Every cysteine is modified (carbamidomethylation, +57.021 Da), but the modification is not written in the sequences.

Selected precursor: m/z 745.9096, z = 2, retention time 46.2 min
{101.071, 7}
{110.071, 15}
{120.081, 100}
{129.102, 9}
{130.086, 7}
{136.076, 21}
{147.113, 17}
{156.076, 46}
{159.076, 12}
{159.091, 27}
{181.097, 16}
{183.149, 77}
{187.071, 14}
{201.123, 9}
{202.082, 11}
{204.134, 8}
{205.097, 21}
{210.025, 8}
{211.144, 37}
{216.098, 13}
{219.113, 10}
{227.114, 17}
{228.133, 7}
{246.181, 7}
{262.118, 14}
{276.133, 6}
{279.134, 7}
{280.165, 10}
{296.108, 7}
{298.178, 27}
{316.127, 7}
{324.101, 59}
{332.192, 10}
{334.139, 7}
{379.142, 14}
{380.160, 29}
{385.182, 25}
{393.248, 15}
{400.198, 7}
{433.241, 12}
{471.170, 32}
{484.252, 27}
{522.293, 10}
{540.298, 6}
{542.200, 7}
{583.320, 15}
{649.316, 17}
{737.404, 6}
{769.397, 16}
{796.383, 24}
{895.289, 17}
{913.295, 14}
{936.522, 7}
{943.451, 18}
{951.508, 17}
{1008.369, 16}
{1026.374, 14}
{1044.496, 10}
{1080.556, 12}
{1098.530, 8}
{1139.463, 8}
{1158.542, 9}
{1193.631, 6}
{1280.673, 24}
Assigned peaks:
| m/z | ion |
|---|---|
| 147.11 | y1 |
| 246.18 | y2 |
| 393.25 | y3 |
| 522.29 | y4 |
| 951.51 | y8 |
| 1080.56 | y9 |
| 1193.63 | y10 |
| 1280.67 | y11 |
| 211.14 | b2 |
| 298.18 | b3 |
| 540.30 | b5 |
| 129.10 | y1-H2O |
| 130.09 | y1-NH3 |
| 280.17 | b3-H2O |
| 183.15 | a2 |
| 737.40 | prec-NH3²⁺ |
| 101.07 | immonium Q |
| 120.08 | immonium F |
Best hit: PLSLESQTIEFVK (prob. 99%)
Mods: none
Formula: C68H111N15O22
Monoisotopic mass: 1489.8028 Da
Share of listed intensity explained: 36%
Bonds covered: 8 of 12
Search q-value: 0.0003
Precursor neutral mass: 1489.805 Da

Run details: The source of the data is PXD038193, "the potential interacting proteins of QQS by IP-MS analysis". The material is from Arabidopsis thaliana. The sample: material: anthers; time: flower stage 12-15; genotype: wild type; extract: anti-FLAG immunoprecipitation. The proteins were cleaved with trypsin. Fragmentation was carried out by HCD, with LTQ as the instrument.